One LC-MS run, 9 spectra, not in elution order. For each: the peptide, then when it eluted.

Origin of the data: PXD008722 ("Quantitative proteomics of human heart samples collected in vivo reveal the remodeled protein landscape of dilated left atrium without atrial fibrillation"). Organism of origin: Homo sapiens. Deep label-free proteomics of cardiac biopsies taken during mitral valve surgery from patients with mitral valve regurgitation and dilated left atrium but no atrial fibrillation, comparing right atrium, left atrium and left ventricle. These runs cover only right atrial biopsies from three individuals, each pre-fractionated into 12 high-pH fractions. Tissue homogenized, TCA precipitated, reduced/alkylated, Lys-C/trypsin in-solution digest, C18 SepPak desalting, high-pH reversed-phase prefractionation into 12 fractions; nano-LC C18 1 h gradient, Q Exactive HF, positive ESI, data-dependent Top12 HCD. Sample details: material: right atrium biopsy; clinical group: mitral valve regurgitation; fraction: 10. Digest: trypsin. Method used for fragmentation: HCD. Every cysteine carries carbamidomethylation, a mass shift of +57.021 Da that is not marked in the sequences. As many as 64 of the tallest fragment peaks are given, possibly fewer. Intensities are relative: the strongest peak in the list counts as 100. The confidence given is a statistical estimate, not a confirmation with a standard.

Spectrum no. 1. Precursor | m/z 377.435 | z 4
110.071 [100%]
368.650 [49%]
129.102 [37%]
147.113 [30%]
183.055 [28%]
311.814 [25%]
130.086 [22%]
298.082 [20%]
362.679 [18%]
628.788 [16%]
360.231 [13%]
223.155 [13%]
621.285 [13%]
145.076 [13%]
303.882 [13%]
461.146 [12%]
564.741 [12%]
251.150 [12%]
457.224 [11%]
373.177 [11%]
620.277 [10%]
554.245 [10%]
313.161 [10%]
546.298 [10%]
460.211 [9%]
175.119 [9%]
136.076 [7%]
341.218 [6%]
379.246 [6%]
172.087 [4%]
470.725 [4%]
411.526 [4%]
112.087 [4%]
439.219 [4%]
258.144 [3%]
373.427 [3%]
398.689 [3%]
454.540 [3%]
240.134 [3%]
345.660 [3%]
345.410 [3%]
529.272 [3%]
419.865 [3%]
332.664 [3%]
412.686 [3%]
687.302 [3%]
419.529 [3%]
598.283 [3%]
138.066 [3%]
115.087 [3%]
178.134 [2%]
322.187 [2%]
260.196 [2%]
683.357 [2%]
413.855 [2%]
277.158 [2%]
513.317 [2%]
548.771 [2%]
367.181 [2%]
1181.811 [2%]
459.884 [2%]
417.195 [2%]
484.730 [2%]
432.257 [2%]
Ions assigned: 147.113 -> y1 +K, 432.257 -> y3 +RE, 546.298 -> y4 +N, 683.357 -> y5 +H, 470.725 -> y7++ +PC, 548.771 -> y8++ +R, 628.788 -> y9++ +C, 419.529 -> y9+++, 457.224 -> y10+++ +L, 251.150 -> b2 +HL, 412.686 -> b6++, 129.102 -> y1-H2O, 130.086 -> y1-NH3, 258.144 -> y2-H2O, 529.272 -> y4-NH3, 620.277 -> y9-NH3++, 223.155 -> a2, 373.177 -> prec-NH3++++, 110.071 -> imm(H), 112.087 -> imm(R-NH3), 373.427 -> prec-NH3++++ isotope, 419.865 -> y9+++ isotope
Rank 1: HLCRPCHNREK
Estimated confidence: 99%
Elution time: 1.1 minutes

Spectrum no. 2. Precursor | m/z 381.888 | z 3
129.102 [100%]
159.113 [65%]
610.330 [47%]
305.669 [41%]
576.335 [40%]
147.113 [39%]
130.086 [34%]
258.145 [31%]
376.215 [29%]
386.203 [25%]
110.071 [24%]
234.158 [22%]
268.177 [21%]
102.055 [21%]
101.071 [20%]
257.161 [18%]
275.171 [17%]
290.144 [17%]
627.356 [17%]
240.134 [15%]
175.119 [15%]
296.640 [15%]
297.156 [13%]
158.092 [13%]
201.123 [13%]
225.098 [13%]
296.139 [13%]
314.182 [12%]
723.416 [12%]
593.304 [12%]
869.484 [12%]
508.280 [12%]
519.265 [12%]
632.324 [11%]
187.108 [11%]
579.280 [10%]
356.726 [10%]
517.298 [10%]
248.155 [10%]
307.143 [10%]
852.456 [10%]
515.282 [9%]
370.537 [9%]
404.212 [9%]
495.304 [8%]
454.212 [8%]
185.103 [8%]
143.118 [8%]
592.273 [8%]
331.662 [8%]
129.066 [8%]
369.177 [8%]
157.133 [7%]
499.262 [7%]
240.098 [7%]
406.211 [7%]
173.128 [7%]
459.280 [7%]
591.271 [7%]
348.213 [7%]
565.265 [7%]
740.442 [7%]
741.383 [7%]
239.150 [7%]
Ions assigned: 147.113 -> y1 +K, 275.171 -> y2 +Q, 404.212 -> y3 +E, 517.298 -> y4 +L, 632.324 -> y5 +D, 508.280 -> y8++ +RVQ, 627.356 -> b5, 314.182 -> b5++, 740.442 -> b6 +L, 869.484 -> b7 +E, 129.102 -> y1-H2O, 130.086 -> y1-NH3, 257.161 -> y2-H2O, 258.145 -> y2-NH3, 386.203 -> y3-H2O, 268.177 -> b2-NH3, 495.304 -> b4-NH3, 248.155 -> b4-NH3++, 610.330 -> b5-NH3, 305.669 -> b5-NH3++, 723.416 -> b6-NH3, 852.456 -> b7-NH3, 376.215 -> prec-NH3+++, 499.262 -> RVQD internal, 101.071 -> imm(Q), 102.055 -> imm(E)
Rank 1: KRVQDLEQK
Estimated confidence: 99%
Elution time: 6.7 minutes

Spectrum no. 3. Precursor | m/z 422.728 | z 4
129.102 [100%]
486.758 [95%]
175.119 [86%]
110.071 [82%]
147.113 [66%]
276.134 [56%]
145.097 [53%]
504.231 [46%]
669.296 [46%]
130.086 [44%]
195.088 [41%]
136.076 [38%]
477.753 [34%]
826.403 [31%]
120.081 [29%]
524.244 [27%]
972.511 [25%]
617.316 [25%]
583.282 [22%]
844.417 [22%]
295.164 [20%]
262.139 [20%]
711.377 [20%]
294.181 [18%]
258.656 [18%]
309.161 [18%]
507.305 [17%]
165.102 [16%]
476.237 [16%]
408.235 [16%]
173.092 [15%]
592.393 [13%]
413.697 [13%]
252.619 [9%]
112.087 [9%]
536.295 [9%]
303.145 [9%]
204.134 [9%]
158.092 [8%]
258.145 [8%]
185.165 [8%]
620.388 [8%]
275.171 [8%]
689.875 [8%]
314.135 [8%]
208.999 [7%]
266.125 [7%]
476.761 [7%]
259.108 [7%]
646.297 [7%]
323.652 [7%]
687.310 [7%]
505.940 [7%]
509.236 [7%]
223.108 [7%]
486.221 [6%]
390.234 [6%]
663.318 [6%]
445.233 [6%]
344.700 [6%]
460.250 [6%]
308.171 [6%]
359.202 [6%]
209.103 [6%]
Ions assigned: 147.113 -> y1 +K, 262.139 -> y2 +D, 390.234 -> y3 +K, 972.511 -> y8, 486.758 -> y8++, 536.295 -> y9++ +V, 689.875 -> y12++ +GHL, 460.250 -> y12+++, 505.940 -> y13+++ +H, 173.092 -> b2 +TA, 504.231 -> b5 +HGH, 252.619 -> b5++, 617.316 -> b6 +L, 309.161 -> b6++, 129.102 -> y1-H2O, 130.086 -> y1-NH3, 477.753 -> y8-H2O++, 486.221 -> b5-H2O, 145.097 -> a2, 476.237 -> a5, 195.088 -> HG internal, 209.103 -> AH internal, 266.125 -> AHG internal, 308.171 -> GHL internal, 445.233 -> HGHL internal, 583.282 -> PDRVD internal, 711.377 -> PDRVDK internal, 110.071 -> imm(H), 112.087 -> imm(R-NH3)
Rank 1: TAHGHLVPDRVDKDK
Estimated confidence: 99%
Elution time: 9.5 minutes

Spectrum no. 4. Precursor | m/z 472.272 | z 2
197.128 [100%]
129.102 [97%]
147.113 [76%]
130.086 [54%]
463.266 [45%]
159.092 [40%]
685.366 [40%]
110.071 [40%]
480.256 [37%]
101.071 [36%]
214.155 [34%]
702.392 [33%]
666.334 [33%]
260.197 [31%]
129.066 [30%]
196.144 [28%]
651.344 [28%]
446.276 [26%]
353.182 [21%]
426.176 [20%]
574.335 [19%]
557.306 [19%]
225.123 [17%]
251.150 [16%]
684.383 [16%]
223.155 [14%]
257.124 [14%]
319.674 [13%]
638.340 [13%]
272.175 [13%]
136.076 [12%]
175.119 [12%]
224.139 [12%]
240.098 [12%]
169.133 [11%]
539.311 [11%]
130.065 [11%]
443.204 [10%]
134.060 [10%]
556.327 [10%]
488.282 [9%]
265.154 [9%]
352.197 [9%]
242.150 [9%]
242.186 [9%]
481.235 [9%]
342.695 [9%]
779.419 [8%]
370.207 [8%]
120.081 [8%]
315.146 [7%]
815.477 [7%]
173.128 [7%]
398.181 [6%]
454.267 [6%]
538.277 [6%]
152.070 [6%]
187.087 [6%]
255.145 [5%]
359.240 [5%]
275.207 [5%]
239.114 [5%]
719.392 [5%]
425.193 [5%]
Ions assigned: 147.113 -> y1 +K, 260.197 -> y2 +I, 446.276 -> y3 +W, 574.335 -> y4 +Q, 702.392 -> y5 +Q, 815.477 -> y6 +I, 242.150 -> b2 +QI, 370.207 -> b3 +Q, 129.102 -> y1-H2O, 130.086 -> y1-NH3, 242.186 -> y2-H2O, 556.327 -> y4-H2O, 557.306 -> y4-NH3, 685.366 -> y5-NH3, 224.139 -> b2-H2O, 225.123 -> b2-NH3, 352.197 -> b3-H2O, 353.182 -> b3-NH3, 480.256 -> b4-H2O, 481.235 -> b4-NH3, 666.334 -> b5-H2O, 779.419 -> b6-H2O, 101.071 -> a1, 214.155 -> a2, 463.266 -> prec-H2O++, 257.124 -> QQ internal, 315.146 -> QW internal, 443.204 -> QQW internal, 159.092 -> imm(W)
Rank 1: QIQQWIK
Estimated confidence: 99%
Elution time: 29.8 minutes

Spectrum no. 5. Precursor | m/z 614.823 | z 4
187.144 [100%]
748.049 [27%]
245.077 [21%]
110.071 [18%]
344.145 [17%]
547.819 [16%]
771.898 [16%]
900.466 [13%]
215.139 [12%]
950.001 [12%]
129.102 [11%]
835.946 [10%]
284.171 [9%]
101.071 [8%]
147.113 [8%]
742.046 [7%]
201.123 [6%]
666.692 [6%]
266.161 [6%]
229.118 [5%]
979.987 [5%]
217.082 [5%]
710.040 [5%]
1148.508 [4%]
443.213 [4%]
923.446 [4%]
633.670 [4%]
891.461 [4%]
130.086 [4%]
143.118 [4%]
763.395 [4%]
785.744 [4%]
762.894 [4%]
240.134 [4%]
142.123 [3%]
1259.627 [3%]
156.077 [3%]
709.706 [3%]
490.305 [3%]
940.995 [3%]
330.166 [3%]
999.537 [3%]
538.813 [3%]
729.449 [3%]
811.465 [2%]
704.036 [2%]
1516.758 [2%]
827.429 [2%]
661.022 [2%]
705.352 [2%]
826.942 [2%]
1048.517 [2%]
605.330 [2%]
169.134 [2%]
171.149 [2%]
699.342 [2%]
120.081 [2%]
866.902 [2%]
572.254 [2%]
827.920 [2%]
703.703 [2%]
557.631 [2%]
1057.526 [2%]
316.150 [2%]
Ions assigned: 147.113 -> y1 +K, 284.171 -> y2 +H, 490.305 -> y8++, 547.819 -> y9++ +D, 605.330 -> y10++ +D, 771.898 -> y13++ +GFE, 835.946 -> y14++ +K, 557.631 -> y14+++, 900.466 -> y15++ +E, 950.001 -> y16++ +V, 633.670 -> y16+++, 999.537 -> y17++ +V, 666.692 -> y17+++, 709.706 -> y18+++ +E, 748.049 -> y19+++ +D, 785.744 -> y20+++ +I, 215.139 -> b2 +TI, 330.166 -> b3 +D, 129.102 -> y1-H2O, 130.086 -> y1-NH3, 266.161 -> y2-H2O, 538.813 -> y9-H2O++, 762.894 -> y13-H2O++, 826.942 -> y14-H2O++, 827.429 -> y14-NH3++, 891.461 -> y15-H2O++, 940.995 -> y16-H2O++, 187.144 -> a2, 201.123 -> ID-CO internal, 217.082 -> DE-CO internal, 229.118 -> ID internal, 245.077 -> DE internal, 344.145 -> DEV internal, 443.213 -> DEVV internal, 110.071 -> imm(H), 120.081 -> imm(F), 710.040 -> y18+++ isotope, 763.395 -> y13-H2O++ isotope
Rank 1: TIDEVVEKGFEDDRIEALLHK
Estimated confidence: 99%
Elution time: 52.5 minutes

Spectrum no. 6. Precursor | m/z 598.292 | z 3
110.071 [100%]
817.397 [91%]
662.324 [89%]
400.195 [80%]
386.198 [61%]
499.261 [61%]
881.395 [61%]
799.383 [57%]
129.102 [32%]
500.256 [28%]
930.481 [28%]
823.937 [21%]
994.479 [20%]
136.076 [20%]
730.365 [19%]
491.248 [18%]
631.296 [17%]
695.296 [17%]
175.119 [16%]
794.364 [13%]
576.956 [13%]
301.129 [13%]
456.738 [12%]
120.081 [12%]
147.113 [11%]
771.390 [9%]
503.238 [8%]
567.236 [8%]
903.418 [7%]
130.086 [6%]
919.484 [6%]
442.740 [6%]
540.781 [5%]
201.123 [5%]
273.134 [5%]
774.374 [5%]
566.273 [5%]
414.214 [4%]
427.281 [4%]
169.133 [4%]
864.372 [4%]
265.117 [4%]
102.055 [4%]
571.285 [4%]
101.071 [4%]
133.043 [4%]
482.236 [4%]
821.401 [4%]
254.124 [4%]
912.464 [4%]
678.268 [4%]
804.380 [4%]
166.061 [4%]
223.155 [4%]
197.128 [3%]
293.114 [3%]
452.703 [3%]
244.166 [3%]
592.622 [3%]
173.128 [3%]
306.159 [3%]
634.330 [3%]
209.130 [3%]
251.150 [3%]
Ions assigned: 175.119 -> y1 +R, 306.159 -> y2 +M, 567.236 -> y4 +NM(+15.99), 695.296 -> y5 +Q, 794.364 -> y6 +V, 881.395 -> y7 +S, 994.479 -> y8 +I, 566.273 -> y9++ +H, 499.261 -> b4, 662.324 -> b5 +Y, 799.383 -> b6 +H, 400.195 -> b6++, 912.464 -> b7 +I, 456.738 -> b7++, 500.256 -> b8++ +S, 503.238 -> y4-CH4SO, 631.296 -> y5-CH4SO, 678.268 -> y5-NH3, 730.365 -> y6-CH4SO, 817.397 -> y7-CH4SO, 864.372 -> y7-NH3, 930.481 -> y8-CH4SO, 254.124 -> b2-NH3, 482.236 -> b4-NH3, 491.248 -> b8-H2O++, 540.781 -> b9-H2O++, 634.330 -> a5, 771.390 -> a6, 576.956 -> prec-CH4SO+++, 173.128 -> IS-CO internal, 201.123 -> IS internal, 223.155 -> HI-CO internal, 251.150 -> HI internal, 273.134 -> YH-CO internal, 301.129 -> YH internal, 414.214 -> YHI internal, 101.071 -> imm(Q), 110.071 -> imm(H), 136.076 -> imm(Y)
Rank 1: NRLDYHISVQNM(+15.99)MR
Estimated confidence: 90%
Other candidates: NRLDYHISVQNMM(+15.99)R (10%)
These differ only in where the modification sits.
Elution time: 28.8 minutes

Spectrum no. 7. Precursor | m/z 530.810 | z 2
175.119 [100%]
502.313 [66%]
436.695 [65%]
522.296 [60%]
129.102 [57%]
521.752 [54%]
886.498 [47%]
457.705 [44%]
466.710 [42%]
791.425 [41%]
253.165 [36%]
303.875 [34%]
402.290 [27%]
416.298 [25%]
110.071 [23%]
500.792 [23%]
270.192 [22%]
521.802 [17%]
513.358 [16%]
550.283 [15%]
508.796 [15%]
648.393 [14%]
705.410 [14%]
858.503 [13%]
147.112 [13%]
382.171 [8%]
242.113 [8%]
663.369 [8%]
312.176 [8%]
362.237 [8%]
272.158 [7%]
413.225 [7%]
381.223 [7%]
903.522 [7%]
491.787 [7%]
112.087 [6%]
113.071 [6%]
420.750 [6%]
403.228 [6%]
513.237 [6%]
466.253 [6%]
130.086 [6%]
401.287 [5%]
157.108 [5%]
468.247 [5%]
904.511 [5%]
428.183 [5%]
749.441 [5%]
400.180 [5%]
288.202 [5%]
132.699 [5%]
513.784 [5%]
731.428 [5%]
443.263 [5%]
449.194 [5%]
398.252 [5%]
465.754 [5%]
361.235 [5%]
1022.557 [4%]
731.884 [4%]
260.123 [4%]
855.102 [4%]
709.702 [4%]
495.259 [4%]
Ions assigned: 175.119 -> y1 +R, 312.176 -> y2 +H, 413.225 -> y3 +T, 550.283 -> y4 +H, 663.369 -> y5 +L, 791.425 -> y6 +Q, 270.192 -> b2 +LR, 398.252 -> b3 +Q, 648.393 -> b5 +LH, 749.441 -> b6 +T, 886.498 -> b7 +H, 157.108 -> y1-H2O, 465.754 -> y7-NH3++, 253.165 -> b2-NH3, 381.223 -> b3-NH3, 731.428 -> b6-H2O, 858.503 -> a7, 521.802 -> prec-H2O++, 522.296 -> prec-NH3++, 110.071 -> imm(H), 112.087 -> imm(R-NH3)
Rank 1: LRQLHTHR
Estimated confidence: 99%
Elution time: 5.6 minutes

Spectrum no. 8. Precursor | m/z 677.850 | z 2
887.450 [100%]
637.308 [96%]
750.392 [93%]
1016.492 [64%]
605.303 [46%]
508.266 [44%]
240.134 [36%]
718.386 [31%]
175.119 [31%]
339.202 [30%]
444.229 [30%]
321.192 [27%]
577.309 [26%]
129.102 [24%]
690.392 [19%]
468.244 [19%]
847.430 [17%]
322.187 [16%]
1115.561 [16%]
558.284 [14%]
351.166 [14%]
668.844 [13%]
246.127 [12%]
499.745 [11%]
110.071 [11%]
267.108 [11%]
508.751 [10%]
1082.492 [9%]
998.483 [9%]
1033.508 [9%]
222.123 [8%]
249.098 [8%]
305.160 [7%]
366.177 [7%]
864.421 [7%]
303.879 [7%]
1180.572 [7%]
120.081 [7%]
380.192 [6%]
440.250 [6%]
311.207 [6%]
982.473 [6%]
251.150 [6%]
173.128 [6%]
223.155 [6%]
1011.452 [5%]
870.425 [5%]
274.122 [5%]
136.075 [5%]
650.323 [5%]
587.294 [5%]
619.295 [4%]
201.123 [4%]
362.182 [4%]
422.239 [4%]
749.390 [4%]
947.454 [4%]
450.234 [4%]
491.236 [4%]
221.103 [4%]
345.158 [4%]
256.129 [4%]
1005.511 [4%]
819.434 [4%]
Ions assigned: 175.119 -> y1 +R, 322.187 -> y2 +F, 508.266 -> y3 +W, 637.308 -> y4 +E, 750.392 -> y5 +I, 887.450 -> y6 +H, 444.229 -> y6++, 1016.492 -> y7 +E, 508.751 -> y7++, 1115.561 -> y8 +V, 558.284 -> y8++, 240.134 -> b2 +(-17.03)-QK, 339.202 -> b3 +V, 468.244 -> b4 +E, 605.303 -> b5 +H, 718.386 -> b6 +I, 847.430 -> b7 +E, 1033.508 -> b8 +W, 1180.572 -> b9 +F, 305.160 -> y2-NH3, 491.236 -> y3-NH3, 619.295 -> y4-H2O, 870.425 -> y6-NH3, 998.483 -> y7-H2O, 499.745 -> y7-H2O++, 222.123 -> b2-H2O, 321.192 -> b3-H2O, 450.234 -> b4-H2O, 587.294 -> b5-H2O, 311.207 -> a3, 440.250 -> a4, 577.309 -> a5, 690.392 -> a6, 819.434 -> a7, 1005.511 -> a8, 668.844 -> prec-H2O++, 223.155 -> HI-CO internal, 249.098 -> EH-H2O internal, 251.150 -> HI internal, 267.108 -> EH internal, 362.182 -> EHI-H2O internal, 366.177 -> VEH internal, 380.192 -> EHI internal, 110.071 -> imm(H), 120.081 -> imm(F)
Rank 1: (-17.03)-QKVEHIEWFR
Estimated confidence: 99%
Elution time: 39.0 minutes

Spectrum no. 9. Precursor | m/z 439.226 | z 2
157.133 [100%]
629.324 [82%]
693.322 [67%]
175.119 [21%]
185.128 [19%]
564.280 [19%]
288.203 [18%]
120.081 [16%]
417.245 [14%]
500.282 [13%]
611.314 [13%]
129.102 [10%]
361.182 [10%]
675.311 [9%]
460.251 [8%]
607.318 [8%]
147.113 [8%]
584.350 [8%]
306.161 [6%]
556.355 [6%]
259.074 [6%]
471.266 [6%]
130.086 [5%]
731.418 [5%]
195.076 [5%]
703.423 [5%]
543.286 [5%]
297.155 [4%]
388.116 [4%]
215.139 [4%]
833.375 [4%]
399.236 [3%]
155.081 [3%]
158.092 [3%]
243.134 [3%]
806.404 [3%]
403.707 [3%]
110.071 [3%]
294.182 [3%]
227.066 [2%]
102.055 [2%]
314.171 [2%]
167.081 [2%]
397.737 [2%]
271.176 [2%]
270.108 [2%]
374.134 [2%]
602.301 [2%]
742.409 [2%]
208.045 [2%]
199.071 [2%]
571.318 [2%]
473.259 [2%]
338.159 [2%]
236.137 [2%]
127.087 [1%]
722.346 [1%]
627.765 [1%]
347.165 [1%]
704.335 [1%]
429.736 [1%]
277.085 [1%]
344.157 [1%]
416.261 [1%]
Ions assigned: 175.119 -> y1 +R, 288.203 -> y2 +L, 417.245 -> y3 +E, 564.280 -> y4 +M(+15.99), 693.322 -> y5 +E, 347.165 -> y5++, 806.404 -> y6 +I, 403.707 -> y6++, 185.128 -> b2 +AI, 314.171 -> b3 +E, 158.092 -> y1-NH3, 271.176 -> y2-NH3, 399.236 -> y3-H2O, 500.282 -> y4-CH4SO, 629.324 -> y5-CH4SO, 675.311 -> y5-H2O, 338.159 -> y5-H2O++, 742.409 -> y6-CH4SO, 157.133 -> a2, 215.139 -> IE-CO internal, 243.134 -> IE internal, 259.074 -> EM(+15.99)-H2O internal, 277.085 -> EM(+15.99) internal, 102.055 -> imm(E)
Rank 1: AIEM(+15.99)ELR
Estimated confidence: 99%
Elution time: 17.2 minutes